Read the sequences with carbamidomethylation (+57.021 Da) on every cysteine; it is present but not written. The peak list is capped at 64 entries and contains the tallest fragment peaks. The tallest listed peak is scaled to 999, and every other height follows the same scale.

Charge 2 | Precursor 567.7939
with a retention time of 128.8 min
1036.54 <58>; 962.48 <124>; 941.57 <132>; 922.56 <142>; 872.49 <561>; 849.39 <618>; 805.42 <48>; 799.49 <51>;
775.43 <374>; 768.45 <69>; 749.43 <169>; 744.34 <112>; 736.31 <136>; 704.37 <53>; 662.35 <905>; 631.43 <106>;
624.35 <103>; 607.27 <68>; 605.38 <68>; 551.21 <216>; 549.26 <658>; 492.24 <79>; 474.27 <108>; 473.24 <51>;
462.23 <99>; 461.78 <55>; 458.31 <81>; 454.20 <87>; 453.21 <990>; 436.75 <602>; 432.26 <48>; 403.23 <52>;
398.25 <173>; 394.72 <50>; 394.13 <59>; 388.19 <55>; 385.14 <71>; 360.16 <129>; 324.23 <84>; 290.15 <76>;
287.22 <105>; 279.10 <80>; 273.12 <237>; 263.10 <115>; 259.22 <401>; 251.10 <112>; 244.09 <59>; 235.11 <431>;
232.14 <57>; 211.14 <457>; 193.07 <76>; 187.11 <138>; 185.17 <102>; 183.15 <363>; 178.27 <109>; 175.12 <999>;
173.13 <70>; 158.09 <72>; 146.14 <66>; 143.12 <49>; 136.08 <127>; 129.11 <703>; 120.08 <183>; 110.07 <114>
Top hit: DFPLISATDR, confident, 99%
Modified residues: none | Calculated monoisotopic mass: 1133.5717 Da | Mass error: +1.4 ppm
Fragment matches: 120.08 Imm-F, 158.09 y1-NH3, 175.12 y1, 183.15 int PL-CO, 211.14 int PL, 235.11 a2, 263.10 b2, 273.12 y2-NH3, 290.15 y2, 324.23 int PLI, 360.16 b3, 436.75 y8++, 462.23 y4, 473.24 b4, 549.26 y5, 662.35 y6, 775.43 y7, 872.49 y8

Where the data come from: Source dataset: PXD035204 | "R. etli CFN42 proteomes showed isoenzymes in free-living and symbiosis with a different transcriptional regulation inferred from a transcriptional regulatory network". The origin of the sample is Rhizobium etli CFN 42. Sample details: strain: CFN42; material: free-living cells; setting: free-living culture; time: 6 h growth; medium: minimal medium with ammonium chloride and succinate. The peptides result from digestion with trypsin. Mass spectrometer: LTQ. Fragmentation method: HCD.